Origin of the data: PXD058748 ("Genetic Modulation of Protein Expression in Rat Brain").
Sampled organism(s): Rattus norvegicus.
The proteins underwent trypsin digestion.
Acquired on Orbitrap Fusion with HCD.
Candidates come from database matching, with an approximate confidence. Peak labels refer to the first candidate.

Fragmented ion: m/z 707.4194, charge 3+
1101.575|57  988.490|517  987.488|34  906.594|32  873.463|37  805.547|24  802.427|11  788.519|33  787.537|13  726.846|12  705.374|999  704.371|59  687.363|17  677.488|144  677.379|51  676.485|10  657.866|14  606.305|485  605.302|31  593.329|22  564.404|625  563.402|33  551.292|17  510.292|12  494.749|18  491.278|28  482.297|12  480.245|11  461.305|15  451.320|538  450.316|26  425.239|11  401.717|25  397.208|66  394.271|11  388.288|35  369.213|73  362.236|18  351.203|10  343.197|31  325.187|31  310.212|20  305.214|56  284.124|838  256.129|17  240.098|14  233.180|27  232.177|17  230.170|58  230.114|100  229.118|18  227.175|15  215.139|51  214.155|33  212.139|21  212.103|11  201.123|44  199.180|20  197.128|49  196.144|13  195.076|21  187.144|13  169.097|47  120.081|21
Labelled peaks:
m/z 451.320: y1 +K(tmtpro)
m/z 564.404: y2 +L
m/z 677.488: y3 +I
m/z 805.547: y4 +Q
m/z 906.594: y5 +T
m/z 362.236: b1 +(tmtpro)-G
m/z 491.278: b2 +E
m/z 606.305: b3 +D
m/z 705.374: b4 +V
m/z 802.427: b5 +P
m/z 873.463: b6 +A
m/z 988.490: b7 +D
m/z 1101.575: b8 +I
m/z 787.537: y4-H2O
m/z 788.519: y4-NH3
m/z 687.363: b4-H2O
m/z 677.379: a4
m/z 169.097: internal-PA
m/z 187.144: internal-LT-CO
m/z 197.128: internal-VP
m/z 199.180: internal-IL-CO
m/z 201.123: internal-DI-CO
m/z 212.103: internal-TQ-H2O
m/z 215.139: internal-LT
m/z 227.175: internal-IL
m/z 229.118: internal-DI
m/z 230.114: internal-TQ
m/z 284.124: internal-PAD
m/z 325.187: internal-LTQ-H2O
m/z 343.197: internal-LTQ
m/z 397.208: internal-PADI
m/z 510.292: internal-PADIL
m/z 305.214: intact tag
Possible sequences:
1. (tmtpro)-GEDVPADILTQILK(tmtpro), probability 99%
PTMs: a TMTpro tag on the N-terminus and a TMTpro tag on K14 | Elemental formula: C83[13C]14H164N18[15N]4O29 | Calculated mass: 2119.2386 Da | Mass error: -1.0 ppm | Matched intensity: 87% | Backbone bonds with an ion: 13 of 13 | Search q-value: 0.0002 | Residues whose order the peaks leave open: none